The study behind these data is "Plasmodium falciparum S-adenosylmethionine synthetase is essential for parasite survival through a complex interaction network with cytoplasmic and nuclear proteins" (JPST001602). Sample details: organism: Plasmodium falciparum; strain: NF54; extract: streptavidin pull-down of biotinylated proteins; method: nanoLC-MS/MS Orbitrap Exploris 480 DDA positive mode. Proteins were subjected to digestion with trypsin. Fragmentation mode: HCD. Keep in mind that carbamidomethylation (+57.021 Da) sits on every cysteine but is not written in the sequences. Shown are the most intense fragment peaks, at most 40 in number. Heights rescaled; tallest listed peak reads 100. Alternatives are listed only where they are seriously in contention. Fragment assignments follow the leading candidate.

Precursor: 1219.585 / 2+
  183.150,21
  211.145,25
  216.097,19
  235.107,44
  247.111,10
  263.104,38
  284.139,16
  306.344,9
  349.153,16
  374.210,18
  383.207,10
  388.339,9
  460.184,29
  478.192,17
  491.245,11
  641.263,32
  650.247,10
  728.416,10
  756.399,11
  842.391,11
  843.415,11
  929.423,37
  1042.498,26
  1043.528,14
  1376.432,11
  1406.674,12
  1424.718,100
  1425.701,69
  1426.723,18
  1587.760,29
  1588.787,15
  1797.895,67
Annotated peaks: 1424.718 (y12+), 1797.895 (y15+), 235.107 (a2+), 263.104 (b2+), 929.423 (y8+), 641.263 (b5+), 1587.760 (y13+), 460.184 (b4-H2O+), 1042.498 (y9+), 211.145 (PI internal), 183.150 (PI-CO internal), 216.097 (SQ internal), 374.210 (YPI internal), 478.192 (b4+), 284.139 (PW internal), 1406.674 (y12-H2O+), 842.391 (y7+), 491.245 (y4+), 383.207 (PWV internal)
Peptide call: DFSQYPIYPWVISSYTTNEK
Reliability: fairly confident
Close rivals: -
Elemental formula: C115H160N24O35
Monoisotopic mass: 2437.1478 Da
Intensity explained: 72%
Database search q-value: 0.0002
Observed mass: 2437.155 Da